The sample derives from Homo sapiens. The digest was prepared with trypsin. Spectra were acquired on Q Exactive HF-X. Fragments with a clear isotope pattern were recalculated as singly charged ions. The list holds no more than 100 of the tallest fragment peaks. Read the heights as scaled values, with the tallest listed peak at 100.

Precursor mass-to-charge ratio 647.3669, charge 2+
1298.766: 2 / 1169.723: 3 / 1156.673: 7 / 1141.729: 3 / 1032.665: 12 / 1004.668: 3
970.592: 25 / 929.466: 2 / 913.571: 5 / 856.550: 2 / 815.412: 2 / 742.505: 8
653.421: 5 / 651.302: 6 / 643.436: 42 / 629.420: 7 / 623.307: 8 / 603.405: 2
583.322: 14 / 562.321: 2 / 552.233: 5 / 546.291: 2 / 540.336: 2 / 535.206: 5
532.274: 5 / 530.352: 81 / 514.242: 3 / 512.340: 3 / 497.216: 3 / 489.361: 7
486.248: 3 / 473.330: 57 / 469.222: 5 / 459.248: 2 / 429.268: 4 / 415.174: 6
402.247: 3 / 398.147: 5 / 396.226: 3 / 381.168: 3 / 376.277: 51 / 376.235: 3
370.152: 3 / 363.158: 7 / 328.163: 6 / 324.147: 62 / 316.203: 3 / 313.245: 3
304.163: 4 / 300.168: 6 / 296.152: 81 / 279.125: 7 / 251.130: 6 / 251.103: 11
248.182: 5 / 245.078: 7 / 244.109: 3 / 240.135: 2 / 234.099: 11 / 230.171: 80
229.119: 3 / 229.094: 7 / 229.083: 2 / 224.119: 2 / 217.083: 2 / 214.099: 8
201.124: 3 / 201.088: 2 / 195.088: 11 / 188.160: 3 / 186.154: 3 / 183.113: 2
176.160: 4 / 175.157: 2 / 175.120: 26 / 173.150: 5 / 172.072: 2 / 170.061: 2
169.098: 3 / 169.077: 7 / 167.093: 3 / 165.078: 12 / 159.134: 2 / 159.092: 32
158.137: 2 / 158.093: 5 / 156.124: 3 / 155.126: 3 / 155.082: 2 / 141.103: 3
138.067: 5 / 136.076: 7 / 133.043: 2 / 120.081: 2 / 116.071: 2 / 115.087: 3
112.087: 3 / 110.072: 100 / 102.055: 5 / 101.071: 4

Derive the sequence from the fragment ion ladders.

Precursor m/z = 647.3669, charge = 2+, neutral mass = 1292.719 Da.

Beginning at water plus a proton (19.018), read the y ions from the C-terminus:
y1 376.277: +357.259 = K(+229.16)
y2 473.330: +97.053 = P
y3 530.352: +57.022 = G
y4 643.436: +113.084 = L/I
y5 742.505: +99.069 = V
y6 856.550: +114.045 = N
y7 913.571: +57.021 = G
y8 970.592: +57.021 = G
y9 1156.673: +186.081 = W
Mass difference, last y ion to MH+: 137.05 = H

We read the b series from the N-terminus, starting from a proton (1.007):
b2 324.147: +323.140 = tentatively H + W, order unknown
b3 381.168: +57.021 = G
b5 552.233: +171.065 = tentatively G + N, order unknown
b6 651.302: +99.069 = V

So the match is HWGGNVLGPK(tmt), and its mass works out to 1292.719 Da. The steps do not tell L from I, so the letters chosen there are not shown by the ladders.

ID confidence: 0.99
Peak identities: 376.277 y1, 473.330 y2, 530.352 y3, 643.436 y4, 742.505 y5, 856.550 y6, 913.571 y7, 970.592 y8, 1156.673 y9, 324.147 b2, 381.168 b3, 552.233 b5, 651.302 b6, 512.340 y3-H2O, 363.158 b3-H2O, 535.206 b5-NH3, 296.152 a2, 623.307 a6, 155.082 internal GP, 172.072 internal GN, 229.094 internal GGN, 244.109 internal WG, 328.163 internal GGNV, 415.174 internal WGGN, 110.072 imm(H), 159.092 imm(W), 230.171 tag ion